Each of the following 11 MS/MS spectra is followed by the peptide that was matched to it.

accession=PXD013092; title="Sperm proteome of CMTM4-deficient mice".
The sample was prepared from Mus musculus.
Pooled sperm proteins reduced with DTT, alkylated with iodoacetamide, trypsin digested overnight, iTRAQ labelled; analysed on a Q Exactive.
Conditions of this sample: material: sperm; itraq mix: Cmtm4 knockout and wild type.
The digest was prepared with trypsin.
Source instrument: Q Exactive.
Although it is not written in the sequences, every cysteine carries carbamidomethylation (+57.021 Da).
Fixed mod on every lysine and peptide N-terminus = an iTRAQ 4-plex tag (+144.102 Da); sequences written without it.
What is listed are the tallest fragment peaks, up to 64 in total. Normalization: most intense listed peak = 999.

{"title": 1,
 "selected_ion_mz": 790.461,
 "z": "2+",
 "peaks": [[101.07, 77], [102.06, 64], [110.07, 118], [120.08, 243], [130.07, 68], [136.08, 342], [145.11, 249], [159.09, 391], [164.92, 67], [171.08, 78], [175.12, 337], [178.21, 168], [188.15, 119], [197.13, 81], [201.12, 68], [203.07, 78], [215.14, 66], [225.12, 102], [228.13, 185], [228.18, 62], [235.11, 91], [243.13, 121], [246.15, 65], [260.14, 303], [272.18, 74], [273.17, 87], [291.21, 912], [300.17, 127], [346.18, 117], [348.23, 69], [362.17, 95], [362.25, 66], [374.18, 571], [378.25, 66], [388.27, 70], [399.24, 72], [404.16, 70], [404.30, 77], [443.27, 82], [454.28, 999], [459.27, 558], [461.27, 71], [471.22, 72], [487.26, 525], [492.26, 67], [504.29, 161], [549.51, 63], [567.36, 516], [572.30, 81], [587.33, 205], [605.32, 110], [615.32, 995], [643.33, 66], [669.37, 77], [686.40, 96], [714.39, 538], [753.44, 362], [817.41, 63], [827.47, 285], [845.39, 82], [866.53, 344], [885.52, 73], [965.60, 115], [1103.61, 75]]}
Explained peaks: y2 = 454.28 | b4 = 615.32 | y1 = 291.21 | b2 = 374.18 | a3 = 459.27 | b5 = 714.39 | b3 = 487.26 | y3 = 567.36 | imm. W = 159.09 | y4 = 753.44 | y5 = 866.53 | imm. Y = 136.08 | b1 = 260.14 | b6 = 827.47 | cleaved tag = 145.11 | a4 = 587.33 | int NL = 228.13 | int LW = 300.17 | a2 = 346.18 | y6 = 965.60 | a5 = 686.40 | imm. Q = 101.07 | int LW-CO = 272.18 | int VLW = 399.24
Rank 1: DNLQVLWLYK
Reliability: very strong, 99%

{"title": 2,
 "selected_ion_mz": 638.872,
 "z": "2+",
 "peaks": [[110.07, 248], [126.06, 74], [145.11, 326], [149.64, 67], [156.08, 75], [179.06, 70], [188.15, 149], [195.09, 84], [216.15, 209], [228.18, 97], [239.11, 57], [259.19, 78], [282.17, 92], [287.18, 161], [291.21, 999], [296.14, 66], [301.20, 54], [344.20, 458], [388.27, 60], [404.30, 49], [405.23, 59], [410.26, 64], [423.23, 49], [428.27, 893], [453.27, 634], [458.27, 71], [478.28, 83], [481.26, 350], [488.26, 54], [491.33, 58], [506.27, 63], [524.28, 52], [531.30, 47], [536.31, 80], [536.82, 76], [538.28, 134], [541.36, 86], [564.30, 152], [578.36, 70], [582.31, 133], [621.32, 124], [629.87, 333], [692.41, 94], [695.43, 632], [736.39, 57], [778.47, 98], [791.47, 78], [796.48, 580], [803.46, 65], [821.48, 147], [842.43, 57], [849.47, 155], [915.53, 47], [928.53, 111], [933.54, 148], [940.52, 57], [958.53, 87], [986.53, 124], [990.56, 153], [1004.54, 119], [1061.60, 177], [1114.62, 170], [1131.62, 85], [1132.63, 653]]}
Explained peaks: y1 = 291.21 | y2 = 428.27 | a4 = 453.27 | y5 = 695.43 | y6 = 796.48 | b3 = 344.20 | b4 = 481.26 | prec-H2O(2+) = 629.87 | cleaved tag = 145.11 | imm. H = 110.07 | b1 = 216.15 | y9 = 1061.60 | b2 = 287.18 | b8 = 849.47 | y8 = 990.56 | b5-H2O = 564.30 | a1 = 188.15 | y7 = 933.54 | a8 = 821.48 | b5 = 582.31 | b6-H2O = 621.32 | b9 = 986.53 | y6-H2O = 778.47 | a9 = 958.53 | y3 = 541.36 | int GH = 195.09 | a2 = 259.19 | y7-H2O(2+) = 458.27 | int GHT = 296.14 | y2-H2O = 410.26 | int GPLH = 405.23 | b7 = 736.39 | int HT = 239.11 | y7-H2O = 915.53 | y9(2+) = 531.30
Rank 1: AAGHTGPLHK
Reliability: very strong, 99%

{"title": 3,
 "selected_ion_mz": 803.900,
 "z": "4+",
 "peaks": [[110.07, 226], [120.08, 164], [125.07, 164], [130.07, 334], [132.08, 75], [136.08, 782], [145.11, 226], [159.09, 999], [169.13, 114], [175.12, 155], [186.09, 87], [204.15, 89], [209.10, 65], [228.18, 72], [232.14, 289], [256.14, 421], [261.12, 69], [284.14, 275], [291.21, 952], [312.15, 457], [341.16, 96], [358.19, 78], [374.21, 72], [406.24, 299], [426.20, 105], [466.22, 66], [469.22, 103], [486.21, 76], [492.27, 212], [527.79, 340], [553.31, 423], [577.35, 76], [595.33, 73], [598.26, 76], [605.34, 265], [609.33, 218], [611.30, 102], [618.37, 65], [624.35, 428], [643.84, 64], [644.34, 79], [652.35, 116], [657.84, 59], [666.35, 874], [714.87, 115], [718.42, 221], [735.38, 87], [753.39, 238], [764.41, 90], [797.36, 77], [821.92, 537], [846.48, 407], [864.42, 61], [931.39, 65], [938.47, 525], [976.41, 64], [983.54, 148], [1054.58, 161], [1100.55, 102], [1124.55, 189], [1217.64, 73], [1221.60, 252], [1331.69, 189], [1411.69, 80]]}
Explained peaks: imm. W = 159.09 | y1 = 291.21 | b10(2+) = 666.35 | imm. Y = 136.08 | b13(2+) = 821.92 | y7 = 938.47 | int PVD = 312.15 | y4 = 624.35 | y3 = 553.31 | int PW-CO = 256.14 | b6 = 846.48 | b8(2+) = 527.79 | y2 = 406.24 | b1 = 232.14 | int PW = 284.14 | b4 = 605.34 | y9 = 1221.60 | y5 = 753.39 | cleaved tag = 145.11 | imm. H = 110.07 | b5 = 718.42 | b9(2+) = 609.33 | b7(2+) = 492.27 | b10 = 1331.69 | y8 = 1124.55 | imm. F = 120.08 | b8 = 1054.58 | b7 = 983.54 | b11(2+) = 714.87 | int NPVD = 426.20 | int PWGQ = 469.22 | y9(2+) = 611.30 | int PWG = 341.16 | b12(2+) = 764.41 | a1 = 204.15 | int GQ = 186.09 | y5-H2O = 735.38 | int PWGQE = 598.26 | int HAYN = 486.21 | a4 = 577.35 | b9 = 1217.64 | int PYL = 374.21 | int PY = 261.12 | int HA = 209.10 | y6-NH3 = 864.42
Rank 1: SPYLLQHAYNPVDWYPWGQEAFDK
Reliability: very strong, 99%

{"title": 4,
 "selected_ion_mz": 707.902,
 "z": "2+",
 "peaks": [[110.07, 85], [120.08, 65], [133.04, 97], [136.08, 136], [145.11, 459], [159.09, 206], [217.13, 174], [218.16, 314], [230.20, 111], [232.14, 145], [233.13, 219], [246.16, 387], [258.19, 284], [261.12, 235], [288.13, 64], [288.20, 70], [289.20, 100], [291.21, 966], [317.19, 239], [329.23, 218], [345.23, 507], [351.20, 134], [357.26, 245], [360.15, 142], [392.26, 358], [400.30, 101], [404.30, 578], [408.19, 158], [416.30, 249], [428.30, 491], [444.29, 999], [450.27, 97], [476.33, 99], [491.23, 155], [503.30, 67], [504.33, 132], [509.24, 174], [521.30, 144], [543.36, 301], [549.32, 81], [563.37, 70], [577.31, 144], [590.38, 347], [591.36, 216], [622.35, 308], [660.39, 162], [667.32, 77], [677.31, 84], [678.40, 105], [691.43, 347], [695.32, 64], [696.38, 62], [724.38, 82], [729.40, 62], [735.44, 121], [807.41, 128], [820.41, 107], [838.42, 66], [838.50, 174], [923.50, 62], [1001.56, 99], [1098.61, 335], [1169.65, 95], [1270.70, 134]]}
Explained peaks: y1 = 291.21 | y2 = 404.30 | cleaved tag = 145.11 | b1 = 246.16 | y4 = 691.43 | y3 = 590.38 | y7 = 1098.61 | a1 = 218.16 | b2 = 317.19 | imm. W = 159.09 | int PYFT = 509.24 | y5 = 838.50 | int PYF = 408.19 | b4 = 577.31 | imm. Y = 136.08 | b6-H2O = 807.41 | a2 = 289.20 | y6 = 1001.56 | y8 = 1169.65 | b5 = 724.38 | a4 = 549.32 | imm. F = 120.08 | int PYFTW = 695.32 | a5 = 696.38
Rank 1: TAPYFTWIK
Reliability: very strong, 99%

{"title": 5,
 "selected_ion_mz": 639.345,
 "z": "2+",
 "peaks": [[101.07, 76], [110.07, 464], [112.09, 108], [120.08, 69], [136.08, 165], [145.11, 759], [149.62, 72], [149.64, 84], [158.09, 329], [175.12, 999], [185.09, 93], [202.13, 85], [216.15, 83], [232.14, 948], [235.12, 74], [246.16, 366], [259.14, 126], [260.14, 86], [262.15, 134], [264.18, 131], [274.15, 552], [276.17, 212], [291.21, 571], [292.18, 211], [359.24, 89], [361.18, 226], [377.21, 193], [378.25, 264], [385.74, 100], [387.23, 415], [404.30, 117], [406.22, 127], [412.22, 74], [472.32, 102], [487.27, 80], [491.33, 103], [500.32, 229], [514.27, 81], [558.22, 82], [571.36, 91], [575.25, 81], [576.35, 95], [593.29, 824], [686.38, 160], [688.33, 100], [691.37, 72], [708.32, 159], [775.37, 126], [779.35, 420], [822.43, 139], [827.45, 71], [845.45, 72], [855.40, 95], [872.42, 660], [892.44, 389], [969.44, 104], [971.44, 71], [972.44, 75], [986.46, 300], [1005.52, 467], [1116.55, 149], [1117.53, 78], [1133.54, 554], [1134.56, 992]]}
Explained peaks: y1 = 175.12 | y5 = 593.29 | cleaved tag = 145.11 | b1 = 274.15 | b2 = 387.23 | a1 = 246.16 | y1-NH3 = 158.09 | b3 = 500.32 | y2 = 276.17 | y3 = 377.21 | y2-NH3 = 259.14 | imm. R-NH3 = 112.09 | a3 = 472.32 | b4 = 571.36 | a2 = 359.24
Rank 1: ELLANSETTR
Reliability: strong, 90%

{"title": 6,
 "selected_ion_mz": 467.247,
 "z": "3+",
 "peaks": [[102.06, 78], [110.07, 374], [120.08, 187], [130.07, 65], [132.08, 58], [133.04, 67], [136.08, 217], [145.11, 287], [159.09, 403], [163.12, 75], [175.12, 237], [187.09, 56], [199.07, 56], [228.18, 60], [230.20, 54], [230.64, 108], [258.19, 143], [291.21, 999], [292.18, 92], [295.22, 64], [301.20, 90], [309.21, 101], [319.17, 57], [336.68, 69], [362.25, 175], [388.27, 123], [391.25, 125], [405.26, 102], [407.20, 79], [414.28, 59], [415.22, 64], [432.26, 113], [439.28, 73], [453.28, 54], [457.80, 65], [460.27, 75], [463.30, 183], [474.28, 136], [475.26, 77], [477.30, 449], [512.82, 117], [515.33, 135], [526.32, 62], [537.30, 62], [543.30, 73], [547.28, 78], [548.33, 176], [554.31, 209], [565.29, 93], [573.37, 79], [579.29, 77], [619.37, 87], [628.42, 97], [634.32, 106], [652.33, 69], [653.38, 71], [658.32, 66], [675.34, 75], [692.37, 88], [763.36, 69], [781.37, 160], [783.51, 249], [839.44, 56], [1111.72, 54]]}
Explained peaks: y1 = 291.21 | y2 = 477.30 | imm. W = 159.09 | cleaved tag = 145.11 | imm. F = 120.08 | y3 = 548.33 | b5 = 781.37 | b1 = 258.19 | y2-NH3(2+) = 230.64 | b4-H2O = 634.32 | b2 = 405.26 | b3 = 565.29 | y4 = 619.37 | b3-H2O = 547.28 | imm. E = 102.06 | y2-NH3 = 460.27 | b5-H2O = 763.36 | b4 = 652.33 | imm. C(cam) = 133.04 | a3 = 537.30 | a1 = 230.20
Rank 1: IFCSEAAWK
Reliability: very strong, 99%

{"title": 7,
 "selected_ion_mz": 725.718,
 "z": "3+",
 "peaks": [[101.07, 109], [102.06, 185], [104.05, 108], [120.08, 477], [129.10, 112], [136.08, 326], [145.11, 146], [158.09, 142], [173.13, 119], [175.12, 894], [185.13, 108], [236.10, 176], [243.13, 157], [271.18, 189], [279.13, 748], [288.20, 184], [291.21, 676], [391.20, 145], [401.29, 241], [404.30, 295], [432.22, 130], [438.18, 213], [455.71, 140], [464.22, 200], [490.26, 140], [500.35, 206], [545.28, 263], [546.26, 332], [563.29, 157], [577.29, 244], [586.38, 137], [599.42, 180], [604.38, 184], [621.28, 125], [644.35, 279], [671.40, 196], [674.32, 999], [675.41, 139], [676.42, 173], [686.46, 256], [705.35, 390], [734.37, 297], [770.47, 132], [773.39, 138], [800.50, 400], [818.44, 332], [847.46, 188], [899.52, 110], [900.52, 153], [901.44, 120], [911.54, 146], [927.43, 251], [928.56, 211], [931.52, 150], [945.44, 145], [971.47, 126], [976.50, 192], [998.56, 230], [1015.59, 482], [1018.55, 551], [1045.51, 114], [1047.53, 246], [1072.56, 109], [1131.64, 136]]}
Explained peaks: b5 = 674.32 | y1 = 175.12 | y9 = 1018.55 | y6 = 705.35 | y7 = 818.44 | b4 = 546.26 | b8-H2O = 927.43 | y5 = 577.29 | imm. E = 102.06 | y8 = 931.52 | cleaved tag = 145.11 | y3 = 391.20 | b8 = 945.44 | y1-NH3 = 158.09 | y4 = 490.26 | y10 = 1131.64 | b3 = 432.22 | imm. Q = 101.07
Rank 1: ESANQPSSVLSLLQSVSER
Reliability: very strong, 99%

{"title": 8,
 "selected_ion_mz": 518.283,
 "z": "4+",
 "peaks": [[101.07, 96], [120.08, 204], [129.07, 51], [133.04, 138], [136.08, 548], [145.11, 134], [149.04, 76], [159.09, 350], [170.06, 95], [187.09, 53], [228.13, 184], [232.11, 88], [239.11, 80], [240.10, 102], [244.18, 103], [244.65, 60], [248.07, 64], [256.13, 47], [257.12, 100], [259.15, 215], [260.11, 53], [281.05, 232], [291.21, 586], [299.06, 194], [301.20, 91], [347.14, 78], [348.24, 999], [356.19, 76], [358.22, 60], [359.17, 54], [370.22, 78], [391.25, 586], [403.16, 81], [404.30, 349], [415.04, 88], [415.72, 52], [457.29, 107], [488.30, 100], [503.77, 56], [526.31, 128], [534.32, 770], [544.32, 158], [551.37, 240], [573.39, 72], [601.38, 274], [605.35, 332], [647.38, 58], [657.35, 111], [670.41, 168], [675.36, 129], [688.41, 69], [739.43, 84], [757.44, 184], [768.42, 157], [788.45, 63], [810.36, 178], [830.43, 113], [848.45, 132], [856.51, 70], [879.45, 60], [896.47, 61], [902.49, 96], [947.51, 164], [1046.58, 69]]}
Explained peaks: y2 = 348.24 | y3 = 534.32 | y1 = 291.21 | b2 = 391.25 | imm. Y = 136.08 | imm. W = 159.09 | y4 = 605.35 | b4 = 601.38 | y3-NH3(2+) = 259.15 | imm. F = 120.08 | int VQ = 228.13 | b5-H2O = 670.41 | b7 = 947.51 | y5 = 768.42 | imm. C(cam) = 133.04 | cleaved tag = 145.11 | b6 = 848.45 | b6-H2O = 830.43 | b1 = 244.18 | b3 = 488.30 | int QQ = 257.12 | imm. Q = 101.07 | int CV-CO = 232.11 | int SCV = 347.14 | int VQQ = 356.19 | a4 = 573.39 | b8 = 1046.58 | b5 = 688.41 | int SC = 248.07 | y6 = 896.47 | y6-NH3 = 879.45 | int CVV = 359.17 | int CV = 260.11
Rank 1: VFPLSCVVQQYAWGK
Reliability: very strong, 99%

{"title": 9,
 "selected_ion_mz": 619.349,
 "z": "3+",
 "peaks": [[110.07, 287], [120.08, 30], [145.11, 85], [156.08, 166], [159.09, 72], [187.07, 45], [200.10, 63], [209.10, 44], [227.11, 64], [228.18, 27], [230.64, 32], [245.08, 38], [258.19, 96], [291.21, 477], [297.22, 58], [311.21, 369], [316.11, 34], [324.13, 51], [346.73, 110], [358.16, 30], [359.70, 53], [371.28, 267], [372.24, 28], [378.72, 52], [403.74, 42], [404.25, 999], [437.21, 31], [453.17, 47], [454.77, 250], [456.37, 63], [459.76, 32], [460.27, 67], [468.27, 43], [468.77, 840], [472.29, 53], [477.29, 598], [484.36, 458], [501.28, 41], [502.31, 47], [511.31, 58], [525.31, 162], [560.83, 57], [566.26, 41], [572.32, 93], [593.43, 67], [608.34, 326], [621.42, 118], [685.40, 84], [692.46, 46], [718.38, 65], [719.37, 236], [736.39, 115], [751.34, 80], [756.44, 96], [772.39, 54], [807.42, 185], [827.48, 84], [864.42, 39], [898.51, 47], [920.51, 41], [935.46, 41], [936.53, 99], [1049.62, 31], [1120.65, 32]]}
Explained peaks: b6(2+) = 404.25 | b7(2+) = 468.77 | y2 = 477.29 | y1 = 291.21 | b3 = 484.36 | b4(2+) = 311.21 | y3 = 608.34 | imm. H = 110.07 | b2 = 371.28 | y4-NH3 = 719.37 | b8(2+) = 525.31 | b4 = 621.42 | y4 = 736.39 | b5(2+) = 346.73 | b7 = 936.53 | b1 = 258.19 | cleaved tag = 145.11 | imm. W = 159.09 | y2-NH3 = 460.27 | a4 = 593.43 | y4-H2O = 718.38 | a3 = 456.37 | int AQ = 200.10 | b9(2+) = 560.83 | int HAD = 324.13 | int HADE = 453.17 | b5 = 692.46 | int AD = 187.07 | int HA = 209.10 | y6 = 920.51 | int DE = 245.08 | int ADE = 316.11 | b7-H2O(2+) = 459.76 | y2-NH3(2+) = 230.64 | b9 = 1120.65 | int IHAD = 437.21 | int DEL = 358.16
Rank 1: LIIHADELAQMWK
Reliability: very strong, 99%

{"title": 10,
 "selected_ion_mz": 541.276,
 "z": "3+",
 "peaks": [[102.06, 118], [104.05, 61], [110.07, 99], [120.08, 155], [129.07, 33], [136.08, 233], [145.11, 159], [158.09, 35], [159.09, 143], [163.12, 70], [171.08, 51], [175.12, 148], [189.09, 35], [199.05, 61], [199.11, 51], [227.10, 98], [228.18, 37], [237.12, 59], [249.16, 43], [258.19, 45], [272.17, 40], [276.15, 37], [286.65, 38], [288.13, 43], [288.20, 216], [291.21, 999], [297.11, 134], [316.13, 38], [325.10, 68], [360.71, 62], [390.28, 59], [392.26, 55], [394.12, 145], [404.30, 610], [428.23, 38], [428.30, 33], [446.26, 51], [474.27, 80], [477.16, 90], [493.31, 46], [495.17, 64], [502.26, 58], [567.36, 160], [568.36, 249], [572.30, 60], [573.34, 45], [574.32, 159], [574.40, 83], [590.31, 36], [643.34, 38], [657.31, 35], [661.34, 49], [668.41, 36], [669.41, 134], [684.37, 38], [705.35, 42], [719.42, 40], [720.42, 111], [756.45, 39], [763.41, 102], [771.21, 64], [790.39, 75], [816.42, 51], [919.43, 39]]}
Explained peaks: y2 = 288.20 | b4 = 574.32 | cleaved tag = 145.11 | y1 = 175.12 | y4 = 474.27 | imm. M = 104.05 | y7 = 816.42 | b3 = 446.26 | y5 = 573.34 | b5 = 705.35 | y6-NH3 = 684.37 | b1 = 276.15 | y1-NH3 = 158.09
Rank 1: MLGQMTDQVADLR
Reliability: strong, 90%

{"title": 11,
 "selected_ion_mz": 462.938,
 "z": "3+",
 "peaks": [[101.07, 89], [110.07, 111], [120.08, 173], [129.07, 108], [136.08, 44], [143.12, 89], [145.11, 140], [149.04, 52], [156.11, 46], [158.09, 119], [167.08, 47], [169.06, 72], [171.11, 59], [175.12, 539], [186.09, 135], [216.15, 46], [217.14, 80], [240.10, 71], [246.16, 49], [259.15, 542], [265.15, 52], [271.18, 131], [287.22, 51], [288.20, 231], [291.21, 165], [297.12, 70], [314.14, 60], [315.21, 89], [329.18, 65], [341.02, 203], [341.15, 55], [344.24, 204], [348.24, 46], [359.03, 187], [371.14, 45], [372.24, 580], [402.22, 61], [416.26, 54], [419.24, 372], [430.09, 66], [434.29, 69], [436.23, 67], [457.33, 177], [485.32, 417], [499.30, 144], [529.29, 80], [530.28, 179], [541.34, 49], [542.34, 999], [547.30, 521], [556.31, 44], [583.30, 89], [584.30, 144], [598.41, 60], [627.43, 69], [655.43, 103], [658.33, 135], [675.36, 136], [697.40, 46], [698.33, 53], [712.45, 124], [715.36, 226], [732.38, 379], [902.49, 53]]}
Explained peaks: b4 = 542.34 | b2 = 372.24 | b1 = 259.15 | y1 = 175.12 | y4 = 547.30 | b3 = 485.32 | y6 = 732.38 | y3 = 419.24 | y2 = 288.20 | y6-NH3 = 715.36 | a2 = 344.24 | y4-NH3 = 530.28 | a3 = 457.33 | cleaved tag = 145.11 | y5 = 675.36 | y5-NH3 = 658.33 | int GQ = 186.09 | y2-NH3 = 271.18 | b6 = 712.45 | y1-NH3 = 158.09 | b5 = 655.43 | int LG-CO = 143.12 | imm. Q = 101.07 | y4-H2O = 529.29 | a5 = 627.43 | y3-NH3 = 402.22 | int GQQ = 314.14 | int LG = 171.11 | y8 = 902.49
Rank 1: NLLGLGQQMLR
Reliability: very strong, 99%